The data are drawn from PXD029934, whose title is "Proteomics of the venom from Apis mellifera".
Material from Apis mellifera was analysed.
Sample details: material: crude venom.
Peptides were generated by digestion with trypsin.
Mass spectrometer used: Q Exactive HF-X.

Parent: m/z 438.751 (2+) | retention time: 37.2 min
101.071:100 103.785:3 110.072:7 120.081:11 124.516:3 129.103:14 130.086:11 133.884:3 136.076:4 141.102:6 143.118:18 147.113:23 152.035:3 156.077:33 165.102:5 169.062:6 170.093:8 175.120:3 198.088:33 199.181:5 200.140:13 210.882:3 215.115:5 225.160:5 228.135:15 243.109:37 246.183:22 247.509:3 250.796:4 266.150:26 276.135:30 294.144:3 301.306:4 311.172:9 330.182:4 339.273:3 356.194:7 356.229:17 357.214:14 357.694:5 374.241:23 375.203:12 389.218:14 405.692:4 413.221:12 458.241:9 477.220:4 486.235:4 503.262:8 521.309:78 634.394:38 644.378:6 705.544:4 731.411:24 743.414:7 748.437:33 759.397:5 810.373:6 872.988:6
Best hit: [Carbamidomethyl]-ANIFQVK 0.90
Matched intensity: 67%
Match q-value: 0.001
Source protein: Major royal jelly protein 9 (Mrjp9, A0A7M6W880)
Location: 29-35
Protein's organism: Apis mellifera
Peak assignments: 147.113 (y1+ +K); 246.183 (y2+ +V); 374.241 (y3+ +Q); 521.309 (y4+ +F); 634.394 (y5+ +I); 748.437 (y6+ +N); 243.109 (b2+ +[Carbamidomethyl]-AN); 356.194 (b3+ +I); 503.262 (b4+ +F); 129.103 (y1-H2O+); 130.086 (y1-NH3+); 356.229 (y3-H2O+); 357.214 (y3-NH3+); 731.411 (y6-NH3+); 486.235 (b4-NH3+); 101.071 (a1+); 215.115 (a2+); 200.140 (internal-NI-CO); 228.135 (internal-NI); 276.135 (internal-FQ); 375.203 (internal-NIF); 389.218 (internal-IFQ); 120.081 (F immonium)